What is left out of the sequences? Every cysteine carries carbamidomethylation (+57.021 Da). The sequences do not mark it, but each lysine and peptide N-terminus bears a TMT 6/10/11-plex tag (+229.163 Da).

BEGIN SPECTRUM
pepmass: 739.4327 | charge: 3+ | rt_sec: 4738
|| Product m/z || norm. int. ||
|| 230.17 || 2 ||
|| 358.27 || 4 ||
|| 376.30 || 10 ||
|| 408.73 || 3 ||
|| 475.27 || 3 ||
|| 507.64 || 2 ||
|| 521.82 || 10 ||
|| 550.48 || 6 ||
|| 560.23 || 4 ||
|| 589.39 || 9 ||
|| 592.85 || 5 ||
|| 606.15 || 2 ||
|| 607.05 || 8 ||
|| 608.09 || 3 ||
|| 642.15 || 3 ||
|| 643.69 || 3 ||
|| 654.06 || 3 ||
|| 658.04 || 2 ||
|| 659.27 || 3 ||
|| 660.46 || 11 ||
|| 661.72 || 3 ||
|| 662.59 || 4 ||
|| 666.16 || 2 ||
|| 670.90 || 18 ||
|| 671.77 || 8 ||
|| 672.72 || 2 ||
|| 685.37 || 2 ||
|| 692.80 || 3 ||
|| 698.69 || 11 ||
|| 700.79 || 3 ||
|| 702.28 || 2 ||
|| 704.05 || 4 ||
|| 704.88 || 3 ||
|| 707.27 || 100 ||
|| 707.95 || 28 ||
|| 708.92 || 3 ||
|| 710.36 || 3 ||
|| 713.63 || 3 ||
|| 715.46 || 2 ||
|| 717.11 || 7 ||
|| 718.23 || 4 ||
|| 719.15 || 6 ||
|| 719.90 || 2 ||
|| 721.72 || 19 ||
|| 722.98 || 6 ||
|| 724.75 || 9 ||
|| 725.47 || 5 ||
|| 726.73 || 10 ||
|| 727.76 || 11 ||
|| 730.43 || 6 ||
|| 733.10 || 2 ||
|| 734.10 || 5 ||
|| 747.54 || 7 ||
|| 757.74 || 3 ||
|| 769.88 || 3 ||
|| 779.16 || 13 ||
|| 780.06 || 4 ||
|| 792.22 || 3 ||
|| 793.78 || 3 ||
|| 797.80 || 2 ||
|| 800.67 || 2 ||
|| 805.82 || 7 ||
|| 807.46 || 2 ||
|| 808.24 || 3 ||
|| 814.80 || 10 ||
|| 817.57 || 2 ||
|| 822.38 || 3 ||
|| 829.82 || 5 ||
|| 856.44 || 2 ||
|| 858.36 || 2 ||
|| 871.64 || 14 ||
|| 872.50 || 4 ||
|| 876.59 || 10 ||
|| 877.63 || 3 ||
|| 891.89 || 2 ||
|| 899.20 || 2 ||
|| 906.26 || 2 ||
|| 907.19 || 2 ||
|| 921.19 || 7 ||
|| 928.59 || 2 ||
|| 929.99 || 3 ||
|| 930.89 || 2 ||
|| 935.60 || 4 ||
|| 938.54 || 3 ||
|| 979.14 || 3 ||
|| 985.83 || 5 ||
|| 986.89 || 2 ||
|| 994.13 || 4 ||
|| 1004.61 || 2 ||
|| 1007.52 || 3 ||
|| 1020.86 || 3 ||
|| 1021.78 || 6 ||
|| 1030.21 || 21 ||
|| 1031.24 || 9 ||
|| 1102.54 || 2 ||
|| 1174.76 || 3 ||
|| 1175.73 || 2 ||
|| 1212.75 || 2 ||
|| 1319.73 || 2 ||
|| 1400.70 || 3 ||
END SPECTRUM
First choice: QKTPEGLQESANVK
Conf.: confident, 99%
Lower-ranked matches: none
Molecular formula: C88[13C]12H169N22[15N]3O30
Calculated monoisotopic mass: 2215.2781 Da
Mass error: -0.8 ppm
Intensity explained: 25%
Cleavages seen: 10 of 13
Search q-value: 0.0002
Source protein: Microtubule-actin cross-linking factor 1, isoforms 1/2/3/4/5 (MACF1, Q9UPN3)
Species: Homo sapiens
Measured neutral mass: 2215.276 Da
Peak labels:
| m/z | ion |
|---|---|
| 376.30 | y1+ |
| 521.82 | b5++ |
| 589.39 | y3+ |
| 607.05 | b7++ |
| 660.46 | y4+ |
| 670.90 | b8++ |
| 715.46 | b2+ |
| 726.73 | b9-H2O++ |
| 730.43 | y5-NH3+ |
| 747.54 | y5+ |
| 779.16 | b10++ |
| 814.80 | b11++ |
| 871.64 | b12++ |
| 876.59 | y6+ |
| 877.63 | y6+ M+1 |
| 1004.61 | y7+ |
| 1174.76 | y9+ |
| 1175.73 | y9+ M+1 |
| 1212.75 | b7+ |
| 1400.70 | y11+ |

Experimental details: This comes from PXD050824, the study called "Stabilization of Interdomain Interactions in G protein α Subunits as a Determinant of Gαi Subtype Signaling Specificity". Biological source: Homo sapiens. On-bead tryptic digestion of proximity-labeled proteins, TMT 11-plex labeling, high-pH reversed-phase fractionation into eight fractions; nanoLC C18 50 cm, Orbitrap Fusion with multinotch SPS-MS3 quantitation. Digest: trypsin. MS2 spectra: CID, acquired on Orbitrap Fusion. MS2 resolution: low (0.5 m/z tolerance).